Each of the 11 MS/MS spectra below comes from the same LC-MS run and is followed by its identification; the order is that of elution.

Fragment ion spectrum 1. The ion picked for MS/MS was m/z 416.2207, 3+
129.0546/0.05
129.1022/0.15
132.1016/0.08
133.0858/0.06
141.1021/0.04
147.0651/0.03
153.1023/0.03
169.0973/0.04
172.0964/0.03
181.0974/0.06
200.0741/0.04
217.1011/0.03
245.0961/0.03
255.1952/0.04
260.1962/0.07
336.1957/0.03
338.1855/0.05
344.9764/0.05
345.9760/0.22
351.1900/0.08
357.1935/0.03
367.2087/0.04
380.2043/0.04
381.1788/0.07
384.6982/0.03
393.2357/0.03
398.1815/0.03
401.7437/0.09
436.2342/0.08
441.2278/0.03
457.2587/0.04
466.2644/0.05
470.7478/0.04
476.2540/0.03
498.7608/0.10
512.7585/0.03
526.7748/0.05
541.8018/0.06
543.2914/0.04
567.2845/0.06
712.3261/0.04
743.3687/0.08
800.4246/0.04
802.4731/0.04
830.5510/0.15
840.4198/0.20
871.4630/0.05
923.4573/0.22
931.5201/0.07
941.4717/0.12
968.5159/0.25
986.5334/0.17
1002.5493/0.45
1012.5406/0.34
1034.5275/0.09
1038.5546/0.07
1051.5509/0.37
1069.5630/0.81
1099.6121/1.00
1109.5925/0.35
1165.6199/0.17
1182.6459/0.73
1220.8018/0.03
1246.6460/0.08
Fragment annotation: 132.1016 y1, 181.0974 b2-CH4SO, 217.1011 a2, 245.0961 b2, 260.1962 y2, 367.2087 y9^3+, 381.1788 b4-CH4SO, 401.7437 y6^2+, 457.2587 y7-H2O^2+, 466.2644 y7^2+, 541.8018 y9-NH3^2+, 543.2914 internal EREK, 712.3261 internal PAEERE, 802.4731 y6, 923.4573 b8-CH4SO, 931.5201 y7, 1002.5493 y8, 1051.5509 b9-CH4SO, 1099.6121 y9, 1246.6460 precursor
Likeliest peptide: M(+15.99)PAEEREKKL, 99%
Modifications: oxidation on M1
Chemical formula: C52H91N15O18S
Precursor mass error: +1.2 ppm
Cleavages seen: 6 of 9
Protein: DNA endonuclease RBBP8 (RBBP8, Q99708)
Protein's organism: Homo sapiens
Order taken from the database: E5-K8

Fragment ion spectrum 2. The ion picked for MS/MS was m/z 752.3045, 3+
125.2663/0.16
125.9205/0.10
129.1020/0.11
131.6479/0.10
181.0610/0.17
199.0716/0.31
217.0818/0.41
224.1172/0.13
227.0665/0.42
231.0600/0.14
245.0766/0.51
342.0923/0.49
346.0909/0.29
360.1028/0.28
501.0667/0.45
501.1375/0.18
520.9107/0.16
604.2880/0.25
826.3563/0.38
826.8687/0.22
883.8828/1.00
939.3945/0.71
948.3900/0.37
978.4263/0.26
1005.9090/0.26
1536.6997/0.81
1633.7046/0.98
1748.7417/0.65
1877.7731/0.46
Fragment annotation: 217.0818 a2, 227.0665 b2-H2O, 231.0600 y2-H2O, 245.0766 b2, 342.0923 b3-H2O, 360.1028 b3, 604.2880 y10^2+, 826.3563 y14^2+, 883.8828 y15^2+, 939.3945 b16^2+, 948.3900 y16^2+, 978.4263 y8, 1005.9090 y17^2+, 1536.6997 y13, 1633.7046 y14-H2O, 1748.7417 y15-H2O, 1877.7731 b16
Likeliest peptide: EDDEDDDVDTKKQKTDEDD, 90%
Modifications: none
Chemical formula: C87H135N23O47
Precursor mass error: +1.6 ppm
Cleavages seen: 8 of 18
Protein: Prothymosin alpha (PTMA, P06454)
Protein's organism: Homo sapiens
Order taken from the database: E1-D2, D7-D9, T10-K11, K12-D16, E17-D19

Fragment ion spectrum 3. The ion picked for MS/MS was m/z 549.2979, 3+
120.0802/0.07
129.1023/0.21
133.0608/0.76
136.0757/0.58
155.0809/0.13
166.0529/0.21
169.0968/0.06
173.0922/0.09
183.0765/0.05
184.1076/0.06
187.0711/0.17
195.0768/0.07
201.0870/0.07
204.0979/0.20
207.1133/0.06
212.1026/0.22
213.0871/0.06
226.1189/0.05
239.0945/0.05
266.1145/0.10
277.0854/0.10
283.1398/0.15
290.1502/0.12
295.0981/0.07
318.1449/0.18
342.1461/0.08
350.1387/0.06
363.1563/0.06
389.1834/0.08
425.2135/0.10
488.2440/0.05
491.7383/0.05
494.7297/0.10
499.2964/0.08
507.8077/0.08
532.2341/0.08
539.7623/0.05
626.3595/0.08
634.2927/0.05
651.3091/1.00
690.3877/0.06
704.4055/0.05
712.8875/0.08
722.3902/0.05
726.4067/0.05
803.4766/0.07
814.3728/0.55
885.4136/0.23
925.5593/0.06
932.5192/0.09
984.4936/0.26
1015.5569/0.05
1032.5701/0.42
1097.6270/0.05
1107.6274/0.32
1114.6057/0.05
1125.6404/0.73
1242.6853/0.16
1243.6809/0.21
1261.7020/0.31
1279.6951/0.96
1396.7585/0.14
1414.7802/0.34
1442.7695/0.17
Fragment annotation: 133.0608 y1, 136.0757 immonium Y, 155.0809 internal PG, 173.0922 a2, 183.0765 b2-H2O, 187.0711 y2-NH3, 201.0870 b2, 204.0979 y2, 226.1189 internal QP, 283.1398 internal QPG, 318.1449 internal PGY, 350.1387 y3-NH3, 389.1834 internal PGYA, 499.2964 internal RIQT, 712.8875 b13-H2O^2+, 1107.6274 b10-H2O, 1125.6404 b10, 1261.7020 b12-H2O, 1279.6951 b12, 1414.7802 a13, 1442.7695 b13
Likeliest peptide: EAAKVRIQTQPGYAN, 90%
Modifications: none
Chemical formula: C71H116N22O23
Precursor mass error: +8.2 ppm
Cleavages seen: 5 of 14
Protein: Solute carrier family 25 member 3 (SLC25A3, Q00325)
Protein's organism: Homo sapiens
Order taken from the database: E1-A2, A3-Q10, P11-G12

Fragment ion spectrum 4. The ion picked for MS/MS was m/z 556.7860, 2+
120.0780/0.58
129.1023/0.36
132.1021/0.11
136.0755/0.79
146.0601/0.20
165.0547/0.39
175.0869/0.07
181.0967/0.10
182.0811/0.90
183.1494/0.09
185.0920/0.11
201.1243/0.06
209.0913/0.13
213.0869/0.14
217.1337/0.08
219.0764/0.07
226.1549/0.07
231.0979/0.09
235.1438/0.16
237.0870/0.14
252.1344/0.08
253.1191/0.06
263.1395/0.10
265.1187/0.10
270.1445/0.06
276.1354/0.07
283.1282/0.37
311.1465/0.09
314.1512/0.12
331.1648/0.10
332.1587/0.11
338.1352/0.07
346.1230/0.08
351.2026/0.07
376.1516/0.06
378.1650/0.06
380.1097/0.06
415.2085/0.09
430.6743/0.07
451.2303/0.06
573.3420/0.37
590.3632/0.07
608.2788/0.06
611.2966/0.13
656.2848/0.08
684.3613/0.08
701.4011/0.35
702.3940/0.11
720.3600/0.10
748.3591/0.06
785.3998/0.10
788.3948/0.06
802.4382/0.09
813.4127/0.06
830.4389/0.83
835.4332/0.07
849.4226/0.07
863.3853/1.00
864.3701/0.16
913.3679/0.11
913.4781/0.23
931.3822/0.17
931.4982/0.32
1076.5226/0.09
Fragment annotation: 120.0780 immonium F, 136.0755 immonium Y, 182.0811 y1, 201.1243 internal SL, 213.0869 internal ET-H2O, 226.1549 b2, 231.0979 internal ET, 265.1187 y2-H2O, 283.1282 y2, 314.1512 internal PFS-H2O, 332.1587 internal PFS, 351.2026 b6^2+, 573.3420 b5, 701.4011 b6, 813.4127 b7-NH3, 830.4389 b7, 913.4781 b8-H2O, 931.4982 b8
Likeliest peptide: KPFSLQETY, 99%
Modifications: none
Chemical formula: C52H77N11O16
Precursor mass error: +2.2 ppm
Cleavages seen: 5 of 8
Order taken from the database: K1-P2, F3-L5

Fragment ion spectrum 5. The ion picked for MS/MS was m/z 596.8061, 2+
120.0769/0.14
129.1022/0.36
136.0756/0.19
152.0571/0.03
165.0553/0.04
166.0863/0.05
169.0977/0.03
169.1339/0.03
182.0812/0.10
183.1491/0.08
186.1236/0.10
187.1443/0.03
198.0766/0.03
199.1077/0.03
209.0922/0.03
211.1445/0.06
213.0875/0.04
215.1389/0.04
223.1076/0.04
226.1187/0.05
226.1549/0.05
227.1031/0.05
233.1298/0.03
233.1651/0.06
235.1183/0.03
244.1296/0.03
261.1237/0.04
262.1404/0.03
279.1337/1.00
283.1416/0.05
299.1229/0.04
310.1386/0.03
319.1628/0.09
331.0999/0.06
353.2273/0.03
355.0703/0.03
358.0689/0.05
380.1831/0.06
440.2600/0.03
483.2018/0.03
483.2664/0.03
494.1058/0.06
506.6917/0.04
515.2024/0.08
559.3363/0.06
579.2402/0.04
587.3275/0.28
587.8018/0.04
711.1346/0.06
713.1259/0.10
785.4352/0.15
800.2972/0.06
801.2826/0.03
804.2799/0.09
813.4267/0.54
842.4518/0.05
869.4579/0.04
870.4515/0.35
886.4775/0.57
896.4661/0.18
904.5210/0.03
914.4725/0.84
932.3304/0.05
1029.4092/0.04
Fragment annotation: 136.0756 immonium Y, 182.0812 y1, 199.1077 internal TP, 209.0922 internal PE-H2O, 227.1031 internal PE, 261.1237 y2-H2O, 279.1337 y2, 353.2273 b3, 380.1831 y3, 440.2600 b4, 559.3363 a5, 587.3275 b5, 587.8018 precursor-H2O^2+, 785.4352 a7, 813.4267 b7, 886.4775 a8, 896.4661 b8-H2O, 914.4725 b8
Likeliest peptide: RPVSFPETPY, 99%
Modifications: none
Chemical formula: C56H81N13O16
Precursor mass error: +4.4 ppm
Cleavages seen: 6 of 9
Protein: Signal-induced proliferation-associated 1-like protein 3 (SIPA1L3, O60292)
Protein's organism: Homo sapiens
Order taken from the database: R1-V3, P6-E7

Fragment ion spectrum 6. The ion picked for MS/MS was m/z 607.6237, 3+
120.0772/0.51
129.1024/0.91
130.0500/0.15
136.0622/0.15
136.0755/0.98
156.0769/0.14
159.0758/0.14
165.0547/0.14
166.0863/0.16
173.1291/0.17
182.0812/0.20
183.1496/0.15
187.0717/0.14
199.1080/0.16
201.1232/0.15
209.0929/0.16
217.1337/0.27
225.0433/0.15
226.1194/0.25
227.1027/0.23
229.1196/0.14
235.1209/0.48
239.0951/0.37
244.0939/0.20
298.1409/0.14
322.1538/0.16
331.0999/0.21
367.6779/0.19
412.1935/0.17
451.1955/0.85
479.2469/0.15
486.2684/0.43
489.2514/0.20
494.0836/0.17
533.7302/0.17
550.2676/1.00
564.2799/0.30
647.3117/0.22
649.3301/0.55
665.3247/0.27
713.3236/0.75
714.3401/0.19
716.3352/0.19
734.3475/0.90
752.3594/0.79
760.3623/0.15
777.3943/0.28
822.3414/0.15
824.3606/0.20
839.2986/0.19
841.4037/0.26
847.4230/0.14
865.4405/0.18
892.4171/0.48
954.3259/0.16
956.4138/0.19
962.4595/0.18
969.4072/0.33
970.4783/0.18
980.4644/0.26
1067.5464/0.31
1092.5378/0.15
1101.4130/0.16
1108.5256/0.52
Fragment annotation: 136.0755 immonium Y, 173.1291 internal SL-CO, 199.1080 internal PT, 201.1232 internal SL, 229.1196 internal DI, 235.1209 b2, 244.0939 internal DQ, 322.1538 y2, 367.6779 b7-H2O^2+, 412.1935 y6-H2O^2+, 451.1955 b4, 486.2684 y4-CH4SO, 550.2676 y4, 564.2799 b5, 647.3117 b6-H2O, 649.3301 y5-CH4SO, 665.3247 b6, 713.3236 y5, 734.3475 b7-H2O, 752.3594 b7, 777.3943 y6-CH4SO, 824.3606 y6-NH3, 841.4037 y6, 847.4230 b8-H2O, 865.4405 b8, 892.4171 y7-CH4SO, 956.4138 y7, 962.4595 b9-H2O, 980.4644 b9, 1092.5378 y9-CH4SO, 1108.5256 b10
Likeliest peptide: HPTDITSLDQYVERM(+15.99), 99%
Modifications: oxidation on M15
Chemical formula: C77H121N21O28S
Precursor mass error: +4.5 ppm
Cleavages seen: 10 of 14
Protein: Endoplasmin (HSP90B1, P14625)
Protein's organism: Homo sapiens
Order taken from the database: H1-P2, T3-D4, V12-E13, R14-M15

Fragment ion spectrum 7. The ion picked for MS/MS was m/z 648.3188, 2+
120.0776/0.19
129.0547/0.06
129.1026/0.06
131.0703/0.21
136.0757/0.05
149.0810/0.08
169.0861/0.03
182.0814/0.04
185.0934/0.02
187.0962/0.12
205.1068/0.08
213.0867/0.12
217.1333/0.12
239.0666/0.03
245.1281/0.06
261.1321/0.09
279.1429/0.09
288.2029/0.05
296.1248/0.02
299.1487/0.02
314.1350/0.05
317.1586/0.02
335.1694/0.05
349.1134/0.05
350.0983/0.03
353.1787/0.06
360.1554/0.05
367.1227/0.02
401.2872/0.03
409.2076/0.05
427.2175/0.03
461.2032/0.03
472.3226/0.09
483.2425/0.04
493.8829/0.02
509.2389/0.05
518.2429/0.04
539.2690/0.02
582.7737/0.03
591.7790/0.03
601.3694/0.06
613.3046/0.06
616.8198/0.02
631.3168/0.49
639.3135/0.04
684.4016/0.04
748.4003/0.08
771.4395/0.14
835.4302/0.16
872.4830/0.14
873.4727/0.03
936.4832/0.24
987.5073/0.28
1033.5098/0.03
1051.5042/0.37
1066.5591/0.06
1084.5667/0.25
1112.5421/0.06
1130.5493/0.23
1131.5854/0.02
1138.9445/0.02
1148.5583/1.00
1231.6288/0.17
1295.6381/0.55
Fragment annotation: 217.1333 a2, 245.1281 b2, 288.2029 y2, 296.1248 internal PDT-H2O, 314.1350 internal PDT, 360.1554 b3, 401.2872 y3, 461.2032 b4, 472.3226 y4, 582.7737 b10^2+, 601.3694 y5, 639.3135 precursor-H2O^2+, 684.4016 y6-CH4SO, 748.4003 y6, 771.4395 y7-CH4SO, 835.4302 y7, 872.4830 y8-CH4SO, 936.4832 y8, 987.5073 y9-CH4SO, 1033.5098 y9-H2O, 1051.5042 y9, 1084.5667 y10-CH4SO, 1130.5493 y10-H2O, 1148.5583 y10, 1295.6381 precursor
Likeliest peptide: FPDTSM(+15.99)EAIRL, 99%
Modifications: oxidation on M6
Chemical formula: C56H90N14O19S
Precursor mass error: +0.2 ppm
Cleavages seen: 10 of 10
Order taken from the database: none

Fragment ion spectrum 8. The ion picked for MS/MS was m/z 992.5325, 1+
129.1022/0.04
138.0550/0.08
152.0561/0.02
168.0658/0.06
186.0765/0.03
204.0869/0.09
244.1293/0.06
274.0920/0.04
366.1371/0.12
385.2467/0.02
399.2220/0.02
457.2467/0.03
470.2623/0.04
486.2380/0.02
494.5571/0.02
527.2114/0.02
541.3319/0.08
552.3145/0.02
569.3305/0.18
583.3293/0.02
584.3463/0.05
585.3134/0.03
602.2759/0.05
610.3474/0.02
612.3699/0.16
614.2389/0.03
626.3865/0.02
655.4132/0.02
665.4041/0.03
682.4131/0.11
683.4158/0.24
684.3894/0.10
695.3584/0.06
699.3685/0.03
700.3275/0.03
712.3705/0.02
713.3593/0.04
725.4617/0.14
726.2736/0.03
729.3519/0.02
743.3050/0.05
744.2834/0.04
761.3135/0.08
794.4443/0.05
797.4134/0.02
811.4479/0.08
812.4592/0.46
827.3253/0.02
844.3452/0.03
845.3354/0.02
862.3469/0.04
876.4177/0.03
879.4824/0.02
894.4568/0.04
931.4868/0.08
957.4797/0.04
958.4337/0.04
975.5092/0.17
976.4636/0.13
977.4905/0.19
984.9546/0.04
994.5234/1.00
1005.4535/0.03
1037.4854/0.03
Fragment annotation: 399.2220 b4, 541.3319 a6, 569.3305 b6, 682.4131 b7, 695.3584 y6, 811.4479 b8, 975.5092 precursor-NH3
Likeliest peptide: VPTTGIIEY, 90%
Modifications: none
Chemical formula: C46H73N9O15
Precursor mass error: +2.6 ppm
Cleavages seen: 5 of 8
Order taken from the database: V1-T3, G5-I6

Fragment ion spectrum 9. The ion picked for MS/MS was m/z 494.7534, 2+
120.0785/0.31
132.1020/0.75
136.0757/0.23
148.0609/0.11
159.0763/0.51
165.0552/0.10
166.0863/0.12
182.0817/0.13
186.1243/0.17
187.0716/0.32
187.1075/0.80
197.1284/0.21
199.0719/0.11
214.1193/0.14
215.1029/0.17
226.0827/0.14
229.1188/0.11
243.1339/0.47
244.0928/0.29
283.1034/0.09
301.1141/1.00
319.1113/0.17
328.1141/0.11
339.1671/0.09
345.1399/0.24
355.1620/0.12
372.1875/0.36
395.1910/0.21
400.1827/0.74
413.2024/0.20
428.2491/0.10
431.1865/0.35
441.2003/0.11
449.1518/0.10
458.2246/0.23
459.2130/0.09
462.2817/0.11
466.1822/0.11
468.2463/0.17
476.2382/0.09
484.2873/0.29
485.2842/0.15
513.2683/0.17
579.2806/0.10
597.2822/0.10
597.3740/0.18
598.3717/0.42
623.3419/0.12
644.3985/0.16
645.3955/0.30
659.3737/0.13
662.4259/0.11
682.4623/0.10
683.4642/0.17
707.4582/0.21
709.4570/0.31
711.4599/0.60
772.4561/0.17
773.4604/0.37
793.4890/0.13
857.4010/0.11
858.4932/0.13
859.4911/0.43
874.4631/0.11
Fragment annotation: 132.1020 y1, 159.0763 a2, 187.0716 b2, 243.1339 y2-H2O, 283.1034 b3-H2O, 301.1141 b3, 345.1399 internal TNE, 372.1875 a4, 400.1827 b4, 428.2491 internal NVLT, 458.2246 y4-H2O, 459.2130 y4-NH3, 476.2382 y4, 513.2683 b5, 857.4010 b8
Likeliest peptide: DANVLTNEL, 99%
Modifications: none
Chemical formula: C41H69N11O17
Precursor mass error: +5.0 ppm
Cleavages seen: 5 of 8
Protein: Proteasome subunit alpha type-4 (PSMA4, P25789)
Protein's organism: Homo sapiens
Order taken from the database: D1-A2, T6-E8

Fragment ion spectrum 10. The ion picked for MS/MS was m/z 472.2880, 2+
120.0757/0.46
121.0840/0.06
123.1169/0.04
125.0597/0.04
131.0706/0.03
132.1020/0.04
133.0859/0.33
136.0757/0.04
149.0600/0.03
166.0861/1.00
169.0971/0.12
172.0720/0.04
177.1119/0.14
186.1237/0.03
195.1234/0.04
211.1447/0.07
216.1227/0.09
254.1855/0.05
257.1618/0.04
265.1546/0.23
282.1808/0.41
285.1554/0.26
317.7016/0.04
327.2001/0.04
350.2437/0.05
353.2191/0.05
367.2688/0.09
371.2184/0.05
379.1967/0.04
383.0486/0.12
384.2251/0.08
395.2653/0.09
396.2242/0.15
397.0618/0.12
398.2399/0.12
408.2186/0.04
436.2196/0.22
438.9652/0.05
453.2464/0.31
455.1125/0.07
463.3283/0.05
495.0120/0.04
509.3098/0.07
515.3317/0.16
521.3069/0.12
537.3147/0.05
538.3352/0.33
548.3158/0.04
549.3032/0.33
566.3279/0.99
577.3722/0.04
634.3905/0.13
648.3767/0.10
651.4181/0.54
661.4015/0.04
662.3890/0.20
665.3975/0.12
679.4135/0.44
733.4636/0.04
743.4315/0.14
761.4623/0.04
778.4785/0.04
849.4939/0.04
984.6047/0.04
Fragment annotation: 166.0861 y1, 169.0971 internal PA, 172.0720 internal NG, 211.1447 b2, 254.1855 a3, 265.1546 y2, 282.1808 b3, 285.1554 internal ING, 367.2688 a4, 384.2251 internal NGIV, 395.2653 b4, 396.2242 internal PAIN, 398.2399 internal INGI, 453.2464 internal PAING, 509.3098 b5, 538.3352 a6, 548.3158 b6-H2O, 549.3032 y5, 566.3279 b6, 651.4181 a7, 661.4015 b7-H2O, 662.3890 y6, 679.4135 b7, 761.4623 b8-NH3, 778.4785 b8
Likeliest peptide: LPAINGIVF, 99%
Modifications: none
Chemical formula: C46H74N10O11
Precursor mass error: +8.0 ppm
Cleavages seen: 7 of 8
Order taken from the database: L1-P2

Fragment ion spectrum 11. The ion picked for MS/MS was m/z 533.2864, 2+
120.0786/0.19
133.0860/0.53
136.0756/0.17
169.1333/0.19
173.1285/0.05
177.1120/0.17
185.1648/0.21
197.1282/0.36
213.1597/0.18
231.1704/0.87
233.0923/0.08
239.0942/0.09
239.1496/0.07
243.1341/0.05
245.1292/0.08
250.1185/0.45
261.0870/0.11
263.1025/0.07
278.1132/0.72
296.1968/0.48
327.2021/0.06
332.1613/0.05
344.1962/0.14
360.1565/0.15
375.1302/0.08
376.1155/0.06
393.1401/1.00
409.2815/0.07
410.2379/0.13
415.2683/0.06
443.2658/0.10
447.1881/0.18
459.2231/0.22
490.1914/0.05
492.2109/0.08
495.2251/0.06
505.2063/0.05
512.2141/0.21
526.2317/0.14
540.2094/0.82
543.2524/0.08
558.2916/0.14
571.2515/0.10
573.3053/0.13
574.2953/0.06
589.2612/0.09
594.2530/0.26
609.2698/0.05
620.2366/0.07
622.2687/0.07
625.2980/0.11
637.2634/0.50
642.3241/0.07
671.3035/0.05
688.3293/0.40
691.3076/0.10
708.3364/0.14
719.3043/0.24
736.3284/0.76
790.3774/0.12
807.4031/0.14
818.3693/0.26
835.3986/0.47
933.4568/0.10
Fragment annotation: 120.0786 immonium F, 136.0756 immonium Y, 169.1333 internal PV-CO, 197.1282 internal PV, 213.1597 y2-H2O, 231.1704 y2, 245.1292 internal FP, 250.1185 a2, 261.0870 b2-NH3, 263.1025 internal DF, 278.1132 b2, 296.1968 internal PVV, 344.1962 internal FPV, 360.1565 internal DFP, 375.1302 b3-H2O, 376.1155 b3-NH3, 393.1401 b3, 409.2815 internal PVVI, 443.2658 internal FPVV, 459.2231 internal DFPV, 512.2141 a4, 540.2094 b4, 609.2698 a5, 620.2366 b5-NH3, 637.2634 b5, 708.3364 a6, 719.3043 b6-NH3, 736.3284 b6, 807.4031 a7, 818.3693 b7-NH3, 835.3986 b7
Likeliest peptide: NYDFPVVIV, 99%
Modifications: none
Chemical formula: C52H76N10O14
Precursor mass error: +3.8 ppm
Cleavages seen: 6 of 8
Protein: Transcription intermediary factor 1-alpha (TRIM24, O15164)
Protein's organism: Homo sapiens
Order taken from the database: N1-Y2, I8-V9

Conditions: Sample species: Homo sapiens. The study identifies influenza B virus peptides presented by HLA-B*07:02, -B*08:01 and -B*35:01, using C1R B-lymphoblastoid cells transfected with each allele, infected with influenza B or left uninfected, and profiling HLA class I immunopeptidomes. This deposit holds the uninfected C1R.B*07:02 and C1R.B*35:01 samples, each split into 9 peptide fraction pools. Sample conditions: strain: C1R.B*35:01; material: B-lymphoblastoid cells; genotype: transfected with HLA-B*35:01; treatment: uninfected; extract: HLA class I peptides immunopurified with W6/32 antibody; fraction: pool 8. A protease was not used on the sample before the peptides were measured. What were the spectra measured on? Q Exactive.